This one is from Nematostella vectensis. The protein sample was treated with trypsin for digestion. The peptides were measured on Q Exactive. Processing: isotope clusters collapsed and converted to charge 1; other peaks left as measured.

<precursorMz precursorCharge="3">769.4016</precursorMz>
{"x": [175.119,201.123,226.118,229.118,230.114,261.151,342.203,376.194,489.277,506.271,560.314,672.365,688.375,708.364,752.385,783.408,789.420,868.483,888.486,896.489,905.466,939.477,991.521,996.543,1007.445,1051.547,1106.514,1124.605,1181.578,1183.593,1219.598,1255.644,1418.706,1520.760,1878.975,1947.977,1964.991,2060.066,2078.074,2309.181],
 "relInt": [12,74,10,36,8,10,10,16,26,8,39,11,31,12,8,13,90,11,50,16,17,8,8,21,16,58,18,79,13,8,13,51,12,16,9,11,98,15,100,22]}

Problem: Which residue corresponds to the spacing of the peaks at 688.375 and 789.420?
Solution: The two peaks differ by 101.045; this matches threonine (T), residue mass 101.048.

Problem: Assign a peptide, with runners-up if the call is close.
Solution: DILSSRPVQQMYVTQAINSR (99%)

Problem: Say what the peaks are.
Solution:
175.119	y_1
201.123	a_2
229.118	b_2
230.114	int(TQ)
342.203	b_3
376.194	y_3
489.277	y_4
560.314	y_5
672.365	b_6
688.375	y_6
752.385	b_7-NH3
789.420	y_7
868.483	b_8
888.486	y_8
939.477	y_16²⁺
996.543	b_9
1051.547	y_9
1124.605	b_10
1255.644	b_11
1418.706	b_12
1520.760	y_13-NH3
1947.977	y_17-NH3
1964.991	y_17
2060.066	y_18-H2O
2078.074	y_18